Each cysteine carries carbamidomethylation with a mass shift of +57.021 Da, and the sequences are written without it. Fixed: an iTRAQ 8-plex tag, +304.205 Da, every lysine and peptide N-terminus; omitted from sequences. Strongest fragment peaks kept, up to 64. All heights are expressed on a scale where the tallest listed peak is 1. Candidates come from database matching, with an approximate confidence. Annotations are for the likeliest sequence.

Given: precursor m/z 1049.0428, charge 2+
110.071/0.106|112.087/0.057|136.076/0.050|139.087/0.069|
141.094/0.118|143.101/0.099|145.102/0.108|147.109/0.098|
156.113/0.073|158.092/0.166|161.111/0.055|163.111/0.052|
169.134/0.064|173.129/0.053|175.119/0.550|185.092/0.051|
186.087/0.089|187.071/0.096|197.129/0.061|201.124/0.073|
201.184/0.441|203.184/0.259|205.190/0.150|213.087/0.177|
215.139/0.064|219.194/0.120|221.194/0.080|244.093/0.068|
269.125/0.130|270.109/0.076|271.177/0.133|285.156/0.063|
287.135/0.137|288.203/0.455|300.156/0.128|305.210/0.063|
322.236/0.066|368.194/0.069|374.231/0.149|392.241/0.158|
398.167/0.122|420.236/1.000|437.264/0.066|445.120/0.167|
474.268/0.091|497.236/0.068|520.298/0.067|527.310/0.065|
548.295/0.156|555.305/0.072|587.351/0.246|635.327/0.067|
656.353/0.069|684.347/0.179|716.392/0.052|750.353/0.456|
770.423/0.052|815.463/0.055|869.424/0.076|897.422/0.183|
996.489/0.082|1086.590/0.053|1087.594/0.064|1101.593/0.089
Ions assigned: b1 at 420.236, y1 at 175.119, b4 at 750.353, y2 at 288.203, y5 at 587.351, b5 at 897.422, y1-NH3 at 158.092, a1 at 392.241, b2 at 548.295, internal GQT at 287.135, y2-NH3 at 271.177, internal GQT-H2O at 269.125, internal ELG at 300.156, internal GE at 187.071, y4 at 474.268, internal GQ at 186.087, y10 at 1101.593, b6 at 996.489, a5 at 869.424, internal TV at 201.124, a2 at 520.298, b3 at 635.327, intact tag at 305.210, internal VGQ at 285.156, imm(R-NH3) at 112.087, y7 at 815.463, internal TV-CO at 173.129, y6 at 716.392
Putative peptide: DQSDFVGQTVELGELR, 0.99
Mods: only the fixed ones
Calculated monoisotopic mass: 2096.0693 Da
Error: +0.8 ppm
Share of listed intensity explained: 57%
Bond coverage: 12 of 15
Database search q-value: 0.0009
Source protein: Cyclin-G-associated kinase (Gak, P97874)
Protein positions: 24-39
Order taken from the database: G7-T9, G13-E14

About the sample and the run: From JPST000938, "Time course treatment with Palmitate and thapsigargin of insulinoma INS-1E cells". The sample was taken from Rattus rattus. Sample details: material: INS-1E insulinoma cells; strain: INS-1E. The enzyme used for digestion was trypsin. MS instrument: LTQ Orbitrap Velos | fragmentation: HCD.